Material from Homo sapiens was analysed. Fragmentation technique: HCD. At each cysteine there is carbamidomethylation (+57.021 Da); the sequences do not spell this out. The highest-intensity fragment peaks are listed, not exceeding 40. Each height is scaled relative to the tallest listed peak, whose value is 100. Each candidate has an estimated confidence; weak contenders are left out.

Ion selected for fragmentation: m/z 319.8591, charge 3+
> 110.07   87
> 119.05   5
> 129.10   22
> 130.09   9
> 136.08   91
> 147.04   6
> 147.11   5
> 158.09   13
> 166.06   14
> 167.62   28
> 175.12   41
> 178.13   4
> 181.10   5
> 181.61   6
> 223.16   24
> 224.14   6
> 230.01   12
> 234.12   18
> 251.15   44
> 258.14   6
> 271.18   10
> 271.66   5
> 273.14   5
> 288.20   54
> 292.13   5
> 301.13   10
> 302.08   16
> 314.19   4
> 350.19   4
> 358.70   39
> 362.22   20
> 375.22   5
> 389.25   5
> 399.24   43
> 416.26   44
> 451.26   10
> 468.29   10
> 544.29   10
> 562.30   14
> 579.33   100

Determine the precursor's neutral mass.
Neutral mass = 3 × (m/z − 1.00728) = 956.555 Da.

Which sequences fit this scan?
KLHYQLR
Confidence in the match: high, 99%

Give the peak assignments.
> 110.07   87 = H immonium
> 119.05   5 = n/a
> 129.10   22 = n/a
> 130.09   9 = n/a
> 136.08   91 = Y immonium
> 147.04   6 = n/a
> 147.11   5 = n/a
> 158.09   13 = y1-NH3
> 166.06   14 = n/a
> 167.62   28 = n/a
> 175.12   41 = y1
> 178.13   4 = n/a
> 181.10   5 = n/a
> 181.61   6 = b3-NH3^2+
> 223.16   24 = int LH-CO
> 224.14   6 = n/a
> 230.01   12 = n/a
> 234.12   18 = n/a
> 251.15   44 = int LH
> 258.14   6 = n/a
> 271.18   10 = y2-NH3
> 271.66   5 = b4^2+
> 273.14   5 = n/a
> 288.20   54 = y2
> 292.13   5 = int YQ
> 301.13   10 = int HY
> 302.08   16 = n/a
> 314.19   4 = p-NH3^3+
> 350.19   4 = y5-NH3^2+
> 358.70   39 = y5^2+
> 362.22   20 = b3-NH3
> 375.22   5 = n/a
> 389.25   5 = n/a
> 399.24   43 = y3-NH3
> 416.26   44 = y3
> 451.26   10 = n/a
> 468.29   10 = n/a
> 544.29   10 = n/a
> 562.30   14 = y4-NH3
> 579.33   100 = y4

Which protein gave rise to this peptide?
Golgi phosphoprotein 3 (GOLPH3, Q9H4A6), residues 165 to 171.

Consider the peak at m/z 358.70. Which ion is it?
The identity of the m/z 358.70 peak is y5^2+: the last 5 residues (HYQLR), charge 2+.

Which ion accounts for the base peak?
For m/z 579.33, the assignment is y4: the last 4 residues (YQLR), charge 1+.

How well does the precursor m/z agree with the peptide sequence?
Computed m/z 319.8591, giving -0.1 ppm error.